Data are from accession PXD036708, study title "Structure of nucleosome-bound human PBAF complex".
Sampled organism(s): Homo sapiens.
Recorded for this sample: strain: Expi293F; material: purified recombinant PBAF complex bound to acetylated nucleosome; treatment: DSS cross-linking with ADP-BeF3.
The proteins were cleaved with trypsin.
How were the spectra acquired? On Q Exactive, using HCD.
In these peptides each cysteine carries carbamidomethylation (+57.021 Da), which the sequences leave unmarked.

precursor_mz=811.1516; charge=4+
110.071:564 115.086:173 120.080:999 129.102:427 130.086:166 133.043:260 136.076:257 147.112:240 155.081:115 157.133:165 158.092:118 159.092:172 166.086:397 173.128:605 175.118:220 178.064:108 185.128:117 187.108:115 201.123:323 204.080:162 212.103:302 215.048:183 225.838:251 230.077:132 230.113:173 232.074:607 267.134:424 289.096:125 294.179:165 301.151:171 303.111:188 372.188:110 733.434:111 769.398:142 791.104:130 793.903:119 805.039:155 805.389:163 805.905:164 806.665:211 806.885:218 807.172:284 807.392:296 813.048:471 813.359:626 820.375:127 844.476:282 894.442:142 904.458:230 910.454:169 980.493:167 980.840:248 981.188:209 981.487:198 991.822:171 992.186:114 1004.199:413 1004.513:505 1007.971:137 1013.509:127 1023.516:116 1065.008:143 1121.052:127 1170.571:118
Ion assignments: 120.080 is immonium F; 232.074 is b2; 110.071 is immonium H; 129.102 is y1-H2O; 1004.199 is y27³⁺; 133.043 is immonium C(cam); 147.112 is y1; 806.885 is precursor-NH3⁴⁺; 806.665 is precursor-H2O⁴⁺; 303.111 is b3; 301.151 is internal ATQ; 910.454 is y8; 980.493 is y26³⁺; 130.086 is y1-NH3; 294.179 is y2; 204.080 is a2; 1007.971 is y17²⁺; 1121.052 is y19²⁺; 1170.571 is y20²⁺; 1023.516 is y9; 372.188 is internal ATQA
Top hit: ACATQAIVSVLLNCTHQDVHLGETLSEFK
Est. probability: 90%
PTMs: only the fixed ones | Chemical formula: C139H225N39O46S2 | Precursor error: -4.1 ppm | Cleavages seen: 9 of 28 | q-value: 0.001 | Protein match: Ubiquitin carboxyl-terminal hydrolase isozyme L5 (UCHL5, Q9Y5K5) | Neutral mass: 3240.577 Da | Specificity: one end was not made by the enzyme